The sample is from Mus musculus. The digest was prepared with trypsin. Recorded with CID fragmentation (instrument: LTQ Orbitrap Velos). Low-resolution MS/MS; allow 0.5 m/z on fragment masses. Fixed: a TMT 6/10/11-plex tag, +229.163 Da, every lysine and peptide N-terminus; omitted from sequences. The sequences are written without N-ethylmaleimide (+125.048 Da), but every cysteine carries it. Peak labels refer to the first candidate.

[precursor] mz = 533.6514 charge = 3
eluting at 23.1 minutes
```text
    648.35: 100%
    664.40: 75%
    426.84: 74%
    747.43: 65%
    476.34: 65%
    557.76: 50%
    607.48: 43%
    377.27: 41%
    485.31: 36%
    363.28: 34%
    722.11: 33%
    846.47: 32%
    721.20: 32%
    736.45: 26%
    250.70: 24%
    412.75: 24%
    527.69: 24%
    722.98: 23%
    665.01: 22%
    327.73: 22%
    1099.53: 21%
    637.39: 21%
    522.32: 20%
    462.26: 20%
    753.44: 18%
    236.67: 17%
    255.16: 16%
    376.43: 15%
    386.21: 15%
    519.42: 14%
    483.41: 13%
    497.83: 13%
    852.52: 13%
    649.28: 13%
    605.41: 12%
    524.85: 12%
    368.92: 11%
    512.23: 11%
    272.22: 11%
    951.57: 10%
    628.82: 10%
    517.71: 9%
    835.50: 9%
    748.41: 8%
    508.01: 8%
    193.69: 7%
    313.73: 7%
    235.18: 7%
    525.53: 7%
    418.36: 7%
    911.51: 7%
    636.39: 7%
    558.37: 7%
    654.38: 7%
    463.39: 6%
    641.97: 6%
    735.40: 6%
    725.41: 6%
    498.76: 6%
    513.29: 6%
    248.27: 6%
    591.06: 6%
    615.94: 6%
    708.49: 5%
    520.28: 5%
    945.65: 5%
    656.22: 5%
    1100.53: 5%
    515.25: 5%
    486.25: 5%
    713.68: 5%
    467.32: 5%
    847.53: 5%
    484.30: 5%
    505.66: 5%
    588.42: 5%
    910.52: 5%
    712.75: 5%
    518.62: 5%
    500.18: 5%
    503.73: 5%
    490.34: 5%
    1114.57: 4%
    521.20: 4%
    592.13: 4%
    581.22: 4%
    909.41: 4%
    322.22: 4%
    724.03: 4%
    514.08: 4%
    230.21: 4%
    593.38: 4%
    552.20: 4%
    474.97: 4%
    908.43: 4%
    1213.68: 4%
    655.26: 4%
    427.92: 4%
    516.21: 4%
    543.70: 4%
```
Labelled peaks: y2 (272.22); y3 (386.21); y4 (485.31); y5 (648.35); y6 (747.43); y7 (846.47); y8 (945.65); y10 (1099.53); b2++ (250.70); b4 (654.38); b4++ (327.73); b5 (753.44); b5++ (377.27); b6 (852.52); b6++ (426.84); b7 (951.57); b7++ (476.34); b8 (1114.57); b8++ (557.76); b10++ (664.40); y2-NH3 (255.16); b4-H2O (636.39); b4-NH3 (637.39); b5-H2O (735.40); b5-NH3 (736.45); b6-NH3 (835.50); y11++ or b9++ (607.48); precursor-H2O+++ (527.69); y4 isotope (486.25); y5 isotope (649.28); y6 isotope (748.41); y7 isotope (847.53); y10 isotope (1100.53)
Rank 1: RNPGVVVYVNPR [0.99]
Modified residues: only the fixed ones; Calculated mass: 1597.9255 Da; Intensity explained: 60%; Bonds covered: 8 of 11; Protein's organism: Mus musculus